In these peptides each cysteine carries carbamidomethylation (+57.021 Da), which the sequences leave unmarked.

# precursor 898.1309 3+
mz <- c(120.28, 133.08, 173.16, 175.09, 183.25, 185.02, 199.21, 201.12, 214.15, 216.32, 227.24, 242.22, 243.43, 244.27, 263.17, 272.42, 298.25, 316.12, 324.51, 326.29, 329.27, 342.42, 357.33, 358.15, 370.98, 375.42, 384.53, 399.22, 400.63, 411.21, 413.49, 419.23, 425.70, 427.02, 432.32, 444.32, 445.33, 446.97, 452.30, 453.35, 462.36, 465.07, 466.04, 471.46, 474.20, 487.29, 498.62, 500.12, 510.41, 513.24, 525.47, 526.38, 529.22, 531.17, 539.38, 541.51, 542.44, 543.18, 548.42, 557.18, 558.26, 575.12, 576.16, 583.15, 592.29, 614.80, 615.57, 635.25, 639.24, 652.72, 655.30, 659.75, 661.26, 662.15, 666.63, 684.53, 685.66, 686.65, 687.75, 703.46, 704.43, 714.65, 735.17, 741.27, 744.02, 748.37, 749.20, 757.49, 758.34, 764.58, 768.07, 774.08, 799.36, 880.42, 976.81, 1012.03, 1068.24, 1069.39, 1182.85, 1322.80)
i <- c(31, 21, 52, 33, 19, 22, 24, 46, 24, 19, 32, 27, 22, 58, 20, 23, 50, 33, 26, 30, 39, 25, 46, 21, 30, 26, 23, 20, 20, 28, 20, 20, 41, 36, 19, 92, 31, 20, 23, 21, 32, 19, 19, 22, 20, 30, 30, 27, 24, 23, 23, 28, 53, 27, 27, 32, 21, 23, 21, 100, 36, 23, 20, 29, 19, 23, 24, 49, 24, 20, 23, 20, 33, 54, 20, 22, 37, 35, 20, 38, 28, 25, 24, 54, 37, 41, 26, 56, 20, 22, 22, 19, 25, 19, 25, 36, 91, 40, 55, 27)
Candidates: {"SLQDIIAILGM[Oxidation]DELSEEDKLTVSR via the M+1 peak": "probable, 85%"}
PTMs: oxidation on M11
Backbone bonds with an ion: 8 of 23
Species: Mus musculus
Measured neutral mass: 2691.371 Da (M+1 peak)
Stretches of unproven order: S1-L2, I6-A7, I8-D18, K19-L20, T21-S23
Fragment ions:
557.18,b5
444.32,b4
1068.24,y19^2
741.27,b7
173.16,a2
201.12,b2
329.27,b3
703.46,y6
558.26,b5+i
175.09,y1
462.36,y4
445.33,b4+i

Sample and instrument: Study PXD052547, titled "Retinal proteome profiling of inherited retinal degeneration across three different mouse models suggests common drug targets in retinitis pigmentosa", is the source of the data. The sample derives from Mus musculus. The sample: material: retina; genotype: RhoP23H/WT heterozygous; health: retinitis pigmentosa model (autosomal dominant). Digest: trypsin. Data were collected with HCD fragmentation on Orbitrap Fusion Lumos. The fragment scans are low resolution (about ±0.5 m/z).